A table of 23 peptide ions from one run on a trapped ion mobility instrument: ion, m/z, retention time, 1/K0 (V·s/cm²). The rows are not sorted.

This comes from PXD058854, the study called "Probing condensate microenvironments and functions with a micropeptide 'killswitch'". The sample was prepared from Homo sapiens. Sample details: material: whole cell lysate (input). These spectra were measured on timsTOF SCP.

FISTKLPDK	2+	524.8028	22.2	0.869
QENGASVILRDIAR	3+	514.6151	37.5	0.830
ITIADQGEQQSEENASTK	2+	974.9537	18.3	1.150
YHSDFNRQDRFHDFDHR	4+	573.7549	17.7	0.804
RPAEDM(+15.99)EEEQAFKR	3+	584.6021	13.9	0.862
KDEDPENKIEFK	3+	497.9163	18.7	0.782
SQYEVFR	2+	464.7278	23.4	0.820
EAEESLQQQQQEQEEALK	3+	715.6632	22.1	0.903
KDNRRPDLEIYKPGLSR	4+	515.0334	23.6	0.835
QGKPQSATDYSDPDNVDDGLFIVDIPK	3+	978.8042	47.8	1.021
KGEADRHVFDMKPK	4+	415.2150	14.7	0.738
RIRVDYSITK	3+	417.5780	20.4	0.783
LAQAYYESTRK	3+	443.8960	14.8	0.752
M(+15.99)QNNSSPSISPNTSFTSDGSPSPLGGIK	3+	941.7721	39.5	1.012
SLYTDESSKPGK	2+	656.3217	13.3	0.965
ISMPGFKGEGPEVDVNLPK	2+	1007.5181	41.8	1.170
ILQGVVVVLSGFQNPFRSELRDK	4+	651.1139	57.2	0.932
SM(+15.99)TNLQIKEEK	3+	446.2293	14.9	0.777
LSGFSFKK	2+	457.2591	24.0	0.821
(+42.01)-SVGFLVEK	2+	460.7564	45.3	0.777
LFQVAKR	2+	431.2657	17.1	0.790
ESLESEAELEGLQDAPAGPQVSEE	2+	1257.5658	41.1	1.315
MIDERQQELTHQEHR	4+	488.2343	13.5	0.746